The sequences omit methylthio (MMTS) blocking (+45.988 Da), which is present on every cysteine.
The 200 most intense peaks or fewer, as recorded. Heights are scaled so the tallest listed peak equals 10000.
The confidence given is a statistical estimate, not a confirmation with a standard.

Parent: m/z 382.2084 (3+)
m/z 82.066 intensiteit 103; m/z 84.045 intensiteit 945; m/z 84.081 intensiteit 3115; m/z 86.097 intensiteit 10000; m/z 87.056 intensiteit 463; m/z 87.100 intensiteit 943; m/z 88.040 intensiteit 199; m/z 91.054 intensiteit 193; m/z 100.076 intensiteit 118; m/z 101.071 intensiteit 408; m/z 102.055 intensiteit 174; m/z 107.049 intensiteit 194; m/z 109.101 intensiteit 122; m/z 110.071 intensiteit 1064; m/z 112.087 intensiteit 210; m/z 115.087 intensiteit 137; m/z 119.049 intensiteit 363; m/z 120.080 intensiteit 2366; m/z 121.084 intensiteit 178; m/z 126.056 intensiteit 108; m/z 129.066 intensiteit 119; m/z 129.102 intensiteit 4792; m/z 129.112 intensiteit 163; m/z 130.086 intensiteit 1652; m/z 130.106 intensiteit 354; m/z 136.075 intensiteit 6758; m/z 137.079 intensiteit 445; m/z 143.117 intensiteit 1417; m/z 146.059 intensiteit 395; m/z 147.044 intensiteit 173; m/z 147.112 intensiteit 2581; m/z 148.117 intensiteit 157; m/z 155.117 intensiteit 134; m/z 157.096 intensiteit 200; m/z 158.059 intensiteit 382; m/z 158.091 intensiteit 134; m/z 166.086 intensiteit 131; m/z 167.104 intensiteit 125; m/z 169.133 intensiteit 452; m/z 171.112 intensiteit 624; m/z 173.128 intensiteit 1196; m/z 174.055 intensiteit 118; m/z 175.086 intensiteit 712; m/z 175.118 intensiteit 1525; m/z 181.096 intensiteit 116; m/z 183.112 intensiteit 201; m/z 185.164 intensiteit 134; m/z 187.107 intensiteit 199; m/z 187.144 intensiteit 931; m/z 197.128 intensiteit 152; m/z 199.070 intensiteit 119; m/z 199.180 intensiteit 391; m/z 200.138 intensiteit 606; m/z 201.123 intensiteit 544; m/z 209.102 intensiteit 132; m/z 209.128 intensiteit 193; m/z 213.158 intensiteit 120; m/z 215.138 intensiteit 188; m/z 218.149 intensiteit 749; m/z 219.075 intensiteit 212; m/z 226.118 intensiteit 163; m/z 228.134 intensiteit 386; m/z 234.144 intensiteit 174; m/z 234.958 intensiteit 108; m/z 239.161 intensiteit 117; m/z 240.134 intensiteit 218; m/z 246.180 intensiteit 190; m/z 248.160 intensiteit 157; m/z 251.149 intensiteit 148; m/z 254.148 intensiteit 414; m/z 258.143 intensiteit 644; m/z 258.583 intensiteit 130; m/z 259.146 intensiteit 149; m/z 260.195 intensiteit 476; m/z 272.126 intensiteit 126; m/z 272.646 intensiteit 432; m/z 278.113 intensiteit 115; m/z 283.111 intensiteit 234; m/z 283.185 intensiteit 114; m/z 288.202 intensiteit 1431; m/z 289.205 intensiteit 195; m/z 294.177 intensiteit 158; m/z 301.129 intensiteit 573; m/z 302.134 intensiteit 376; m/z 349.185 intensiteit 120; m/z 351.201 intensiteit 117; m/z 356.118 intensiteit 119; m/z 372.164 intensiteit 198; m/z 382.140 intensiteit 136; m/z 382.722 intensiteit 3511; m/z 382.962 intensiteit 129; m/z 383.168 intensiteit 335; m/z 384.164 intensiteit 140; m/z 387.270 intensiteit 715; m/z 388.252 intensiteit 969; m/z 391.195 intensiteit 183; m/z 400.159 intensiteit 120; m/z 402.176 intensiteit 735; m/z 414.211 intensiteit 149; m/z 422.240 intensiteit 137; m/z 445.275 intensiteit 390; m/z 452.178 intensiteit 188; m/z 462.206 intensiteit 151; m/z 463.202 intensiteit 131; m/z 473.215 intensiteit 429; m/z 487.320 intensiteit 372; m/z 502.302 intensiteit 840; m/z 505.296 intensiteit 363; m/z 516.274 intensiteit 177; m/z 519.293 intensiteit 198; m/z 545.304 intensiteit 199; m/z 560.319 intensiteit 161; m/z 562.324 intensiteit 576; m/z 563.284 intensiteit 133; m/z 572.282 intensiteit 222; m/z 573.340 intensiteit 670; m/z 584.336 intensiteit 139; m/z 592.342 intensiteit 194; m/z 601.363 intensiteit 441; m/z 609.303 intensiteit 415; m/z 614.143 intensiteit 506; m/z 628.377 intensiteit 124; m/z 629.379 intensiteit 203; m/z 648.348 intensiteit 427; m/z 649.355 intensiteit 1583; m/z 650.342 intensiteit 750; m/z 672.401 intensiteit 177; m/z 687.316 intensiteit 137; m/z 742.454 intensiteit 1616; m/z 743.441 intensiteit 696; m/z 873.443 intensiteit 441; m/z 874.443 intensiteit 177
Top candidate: TYHAVADVIR (confidence 0.99)
PTMs: none; Matched intensity: 35%; Bond coverage: 7 of 9; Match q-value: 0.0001; Protein's organism: Saccharomyces cerevisiae; Order not shown by the fragments: T1-H3
Labelled peaks:
ion	m/z
y1	175.118
y2	288.202
y3	387.270
y4	502.302
y5	573.340
y6	672.401
y7	743.441
b3	402.176
b4	473.215
b5	572.282
y1-17	158.091
b3-18	384.164
int. YHA	372.164
L/I immonium	86.097
D immonium	88.040
H immonium	110.071
R-17 immonium	112.087
R immonium	129.112
Y immonium	136.075
L/I immonium isotope	87.100
Y immonium isotope	137.079
y2 isotope	289.205

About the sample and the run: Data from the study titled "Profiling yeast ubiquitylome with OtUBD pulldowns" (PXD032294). The material is from Saccharomyces cerevisiae. The sample was digested using trypsin. For these measurements the instrument was Q Exactive.